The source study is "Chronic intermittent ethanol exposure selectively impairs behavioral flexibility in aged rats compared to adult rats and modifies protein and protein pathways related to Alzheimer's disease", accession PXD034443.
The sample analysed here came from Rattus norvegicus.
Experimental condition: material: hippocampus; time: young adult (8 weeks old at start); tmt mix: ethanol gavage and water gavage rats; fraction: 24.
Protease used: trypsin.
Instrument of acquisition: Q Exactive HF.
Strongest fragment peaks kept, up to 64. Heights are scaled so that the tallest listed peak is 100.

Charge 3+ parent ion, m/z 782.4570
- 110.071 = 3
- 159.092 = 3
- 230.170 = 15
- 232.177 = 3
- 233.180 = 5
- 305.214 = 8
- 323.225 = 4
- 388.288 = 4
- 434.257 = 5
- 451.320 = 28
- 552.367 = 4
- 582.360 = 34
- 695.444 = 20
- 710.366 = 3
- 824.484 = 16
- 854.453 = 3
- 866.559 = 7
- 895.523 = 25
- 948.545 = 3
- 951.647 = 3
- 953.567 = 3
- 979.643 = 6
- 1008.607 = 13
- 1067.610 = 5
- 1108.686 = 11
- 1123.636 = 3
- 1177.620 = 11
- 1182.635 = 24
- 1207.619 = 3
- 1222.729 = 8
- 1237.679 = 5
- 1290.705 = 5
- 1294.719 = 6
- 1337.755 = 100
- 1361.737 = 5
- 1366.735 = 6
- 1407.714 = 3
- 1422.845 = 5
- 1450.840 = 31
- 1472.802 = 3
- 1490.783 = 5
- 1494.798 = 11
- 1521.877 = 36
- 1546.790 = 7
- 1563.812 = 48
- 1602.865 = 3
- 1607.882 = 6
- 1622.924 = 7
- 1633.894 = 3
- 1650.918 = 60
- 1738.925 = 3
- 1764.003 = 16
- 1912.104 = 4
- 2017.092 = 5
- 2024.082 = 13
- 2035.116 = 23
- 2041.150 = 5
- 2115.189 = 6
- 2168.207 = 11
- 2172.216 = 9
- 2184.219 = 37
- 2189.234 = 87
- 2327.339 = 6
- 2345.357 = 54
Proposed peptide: [TMTpro]-EK[TMTpro]LENDIAEIMK[TMTpro] (prob. 0.99)
Formula: C85[13C]21H180N18[15N]6O31S; Calculated monoisotopic mass: 2344.3494 Da; Precursor error: -0.1 ppm; Observed mass: 2344.349 Da; Order not fixed by the main ion series: none
Annotated peaks: b6 (1337.755), b9 (1650.918), prec (2345.357), b8 (1521.877), y2 (582.360), b7 (1450.840), y1 (451.320), y5 (895.523), y3 (695.444), b10 (1764.003), y4 (824.484), y6 (1008.607), b4 (1108.686), b5 (1222.729), intact tag (305.214), b2 (866.559), a9 (1622.924), b3 (979.643), b1 (434.257), y8 (1237.679), a7 (1422.845), y11 (1912.104), y7 (1123.636), b9-NH3 (1633.894), a3 (951.647)